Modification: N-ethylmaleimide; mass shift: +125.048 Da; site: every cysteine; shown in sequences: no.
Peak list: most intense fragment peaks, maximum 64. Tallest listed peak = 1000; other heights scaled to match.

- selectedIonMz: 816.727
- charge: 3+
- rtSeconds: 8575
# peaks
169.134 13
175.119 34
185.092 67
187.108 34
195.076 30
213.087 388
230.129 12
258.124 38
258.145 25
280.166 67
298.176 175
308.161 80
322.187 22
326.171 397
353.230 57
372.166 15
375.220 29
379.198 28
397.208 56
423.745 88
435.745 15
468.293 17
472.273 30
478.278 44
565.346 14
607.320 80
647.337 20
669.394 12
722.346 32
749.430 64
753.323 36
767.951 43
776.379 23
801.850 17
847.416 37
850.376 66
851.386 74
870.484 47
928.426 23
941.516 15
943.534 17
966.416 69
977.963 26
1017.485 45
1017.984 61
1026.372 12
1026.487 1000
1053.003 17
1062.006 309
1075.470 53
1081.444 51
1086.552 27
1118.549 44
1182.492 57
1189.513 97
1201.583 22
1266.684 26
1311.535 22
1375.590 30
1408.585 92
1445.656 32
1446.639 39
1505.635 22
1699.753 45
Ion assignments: y1 175.119; a2 185.092; b2-H2O 195.076; b2 213.087; a3 298.176; b3-H2O 308.161; y2 322.187; b3 326.171; int(PVR) 353.230; b7²⁺ 375.220; b4-H2O 379.198; b4 397.208; b8²⁺ 423.745; b9²⁺ 472.273; y4 478.278; y5 607.320; y6 722.346; b7 749.430; y13²⁺ 753.323; y14²⁺ 801.850; y15²⁺ 850.376; y7 851.386; y16²⁺ 928.426; b9 943.534; y8 966.416; y17²⁺ 977.963; y18-H2O²⁺ 1017.485; y18-NH3²⁺ 1017.984; y18²⁺ 1026.487; y19-H2O²⁺ 1053.003; y19²⁺ 1062.006; y9 1081.444; y20²⁺ 1118.549; y10 1182.492; b12 1266.684; y11 1311.535; y12 1408.585; y13 1505.635; y15 1699.753
Candidate: [+26.0157]-EGLAPVRPPPPETDDEDEGVFR
Chance of being right: 90%
Calculated monoisotopic mass: 2447.1605 Da
Matched intensity: 83%
Backbone bonds with an ion: 19 of 21
From protein: Vinculin (Vinc, O46037)
Position in protein: 762-783
Protein's organism: Drosophila melanogaster

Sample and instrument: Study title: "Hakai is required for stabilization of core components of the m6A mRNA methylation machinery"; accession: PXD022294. The biological material was derived from Drosophila melanogaster. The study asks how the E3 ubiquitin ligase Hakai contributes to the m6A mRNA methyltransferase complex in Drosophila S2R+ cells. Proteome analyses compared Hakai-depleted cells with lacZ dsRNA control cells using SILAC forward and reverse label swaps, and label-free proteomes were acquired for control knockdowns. Sample details: strain: S2R+; material: cells; genotype: control knockdown (lacZ dsRNA). The enzyme used for digestion was trypsin. MS instrument: Q Exactive Plus | fragmentation: HCD.